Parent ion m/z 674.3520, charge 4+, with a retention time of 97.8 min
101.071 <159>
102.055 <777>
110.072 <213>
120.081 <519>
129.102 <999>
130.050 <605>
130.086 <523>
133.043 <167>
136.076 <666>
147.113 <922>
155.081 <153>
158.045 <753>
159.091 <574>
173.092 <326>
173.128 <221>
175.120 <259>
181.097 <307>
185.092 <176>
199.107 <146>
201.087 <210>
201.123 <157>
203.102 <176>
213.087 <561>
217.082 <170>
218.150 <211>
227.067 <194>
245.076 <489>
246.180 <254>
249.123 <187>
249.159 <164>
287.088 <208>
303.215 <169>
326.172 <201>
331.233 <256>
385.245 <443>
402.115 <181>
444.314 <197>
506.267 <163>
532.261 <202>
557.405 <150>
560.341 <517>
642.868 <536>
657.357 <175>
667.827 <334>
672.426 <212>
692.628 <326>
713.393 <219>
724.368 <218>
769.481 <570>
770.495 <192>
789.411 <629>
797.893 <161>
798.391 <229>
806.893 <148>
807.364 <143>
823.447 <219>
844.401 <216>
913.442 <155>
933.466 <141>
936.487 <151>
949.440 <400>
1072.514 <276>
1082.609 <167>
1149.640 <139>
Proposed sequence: EAWDKDKTQIHIM(ox)PDTPDIILAK
Est. probability: 90%
Mods: oxidation on M13
Theoretical neutral mass: 2693.3735 Da
Precursor error: +2.0 ppm
Bond coverage: 9 of 22
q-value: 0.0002
Observed mass: 2693.379 Da
Order not fixed by the main ion series: E1-A2, W3-M13, P14-T16
Interpreted peaks: y1 (147.113); y2 (218.150); y3 (331.233); y4 (444.314); y5 (557.405); y6 (672.426); y7 (769.481); y7^2 (385.245); y10 (1082.609); b2 (201.087); b13^2 (806.893); y1-18 (129.102); y1-17 (130.086); y2-17 (201.123); b11-18^2 (667.827); b12-18^2 (724.368); b13-18^2 (797.893); a1 (102.055); a2 (173.092); int. PDI (326.172); Imm-Q (101.071); Imm-H (110.072); Imm-W (159.091); b13-18^2 isotope (798.391)

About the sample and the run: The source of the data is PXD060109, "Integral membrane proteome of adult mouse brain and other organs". The sample under study is from Mus musculus. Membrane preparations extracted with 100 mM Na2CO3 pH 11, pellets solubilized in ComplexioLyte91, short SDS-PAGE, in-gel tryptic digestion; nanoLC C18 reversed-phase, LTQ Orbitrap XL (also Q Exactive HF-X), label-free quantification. Experimental condition: genotype: wild type; material: skeletal muscle; extract: integral membrane fraction (carbonate-extracted); time: adult. The proteins had been digested by trypsin.